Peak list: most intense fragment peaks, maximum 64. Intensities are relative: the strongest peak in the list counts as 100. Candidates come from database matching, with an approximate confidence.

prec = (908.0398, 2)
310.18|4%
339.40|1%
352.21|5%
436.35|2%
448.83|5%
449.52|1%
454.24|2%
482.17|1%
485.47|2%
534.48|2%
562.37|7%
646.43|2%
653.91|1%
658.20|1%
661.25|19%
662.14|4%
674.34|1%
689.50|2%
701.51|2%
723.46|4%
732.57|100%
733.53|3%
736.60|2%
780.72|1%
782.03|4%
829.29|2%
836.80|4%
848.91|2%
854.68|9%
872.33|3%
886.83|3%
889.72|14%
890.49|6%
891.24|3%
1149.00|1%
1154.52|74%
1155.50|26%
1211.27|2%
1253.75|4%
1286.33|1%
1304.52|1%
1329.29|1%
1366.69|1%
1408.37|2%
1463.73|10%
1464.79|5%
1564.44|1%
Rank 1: (+26)-LLVPLVPDLQDVAQLR
Match confidence: 40%
Precursor neutral mass: 1814.065 Da
Peak labels: 352.21 = b3, 562.37 = b5, 661.25 = b6, 662.14 = b6 iso1, 701.51 = y6, 723.46 = y13-18^2+, 732.57 = y13^2+, 782.03 = y14^2+, 1154.52 = y10, 1155.50 = y10 iso1, 1253.75 = y11, 1463.73 = y13, 1464.79 = y13 iso1

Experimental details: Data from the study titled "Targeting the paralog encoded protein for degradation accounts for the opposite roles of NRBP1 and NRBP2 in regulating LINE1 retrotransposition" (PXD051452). Organism of origin: Homo sapiens. Sample details: strain: MCF-7; material: cells; extract: immunoprecipitate, in-gel trypsin digest. Protease for the digest: trypsin. Fragment masses are of low resolution, good to about 0.5 m/z.